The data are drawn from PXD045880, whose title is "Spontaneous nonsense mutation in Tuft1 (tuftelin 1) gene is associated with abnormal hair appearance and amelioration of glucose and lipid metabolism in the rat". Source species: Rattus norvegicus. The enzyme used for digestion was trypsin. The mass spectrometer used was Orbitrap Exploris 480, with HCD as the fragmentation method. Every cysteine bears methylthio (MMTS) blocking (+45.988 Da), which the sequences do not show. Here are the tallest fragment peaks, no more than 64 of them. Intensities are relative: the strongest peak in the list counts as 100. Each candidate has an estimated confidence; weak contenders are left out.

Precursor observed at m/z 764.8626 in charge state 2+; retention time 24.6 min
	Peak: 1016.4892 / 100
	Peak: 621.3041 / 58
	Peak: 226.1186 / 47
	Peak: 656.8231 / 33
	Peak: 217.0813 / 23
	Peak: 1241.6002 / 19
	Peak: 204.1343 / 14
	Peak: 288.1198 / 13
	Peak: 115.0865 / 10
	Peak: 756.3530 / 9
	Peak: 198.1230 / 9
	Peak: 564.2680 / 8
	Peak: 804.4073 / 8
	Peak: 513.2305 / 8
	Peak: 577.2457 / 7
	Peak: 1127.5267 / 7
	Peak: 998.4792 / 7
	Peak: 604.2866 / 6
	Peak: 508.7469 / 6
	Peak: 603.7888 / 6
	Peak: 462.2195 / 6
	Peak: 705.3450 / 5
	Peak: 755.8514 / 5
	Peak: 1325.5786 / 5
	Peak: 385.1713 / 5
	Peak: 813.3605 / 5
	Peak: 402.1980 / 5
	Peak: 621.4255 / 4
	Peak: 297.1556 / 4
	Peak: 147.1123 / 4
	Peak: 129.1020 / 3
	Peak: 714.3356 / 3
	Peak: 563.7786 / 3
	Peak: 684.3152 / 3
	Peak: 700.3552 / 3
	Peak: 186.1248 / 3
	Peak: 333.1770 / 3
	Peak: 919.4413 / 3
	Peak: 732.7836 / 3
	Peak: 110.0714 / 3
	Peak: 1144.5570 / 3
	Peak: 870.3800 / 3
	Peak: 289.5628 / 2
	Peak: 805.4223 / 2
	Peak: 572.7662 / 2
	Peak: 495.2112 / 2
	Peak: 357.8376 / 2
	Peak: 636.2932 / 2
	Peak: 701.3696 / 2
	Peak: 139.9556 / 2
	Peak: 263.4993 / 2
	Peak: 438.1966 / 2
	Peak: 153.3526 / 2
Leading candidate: TDAPQPDVKDEEGK [99%]
Mods: none
Calculated monoisotopic mass: 1527.7053 Da
Intensity explained: 86%
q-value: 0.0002
Taxon: Rattus norvegicus
Precursor neutral mass: 1527.711 Da
Assignments: 129.1020 (y1-18) | 147.1123 (y1) | 186.1248 (y2-18) | 198.1230 (internal PQ-28) | 204.1343 (y2) | 217.0813 (b2) | 226.1186 (internal PQ) | 288.1198 (b3) | 297.1556 (internal APQ) | 333.1770 (y3) | 385.1713 (b4) | 438.1966 (internal PQPD) | 462.2195 (y4) | 508.7469 (y9^2) | 513.2305 (b5) | 564.2680 (y10-17^2) | 577.2457 (y5) | 621.3041 (y11^2) | 656.8231 (y12^2) | 684.3152 (internal PDVKDE) | 705.3450 (y6) | 714.3356 (y13^2) | 755.8514 (prec-18^2) | 756.3530 (prec-17^2) | 804.4073 (y7) | 919.4413 (y8) | 998.4792 (y9-18) | 1016.4892 (y9) | 1127.5267 (y10-17) | 1144.5570 (y10) | 1241.6002 (y11) | 1325.5786 (b12)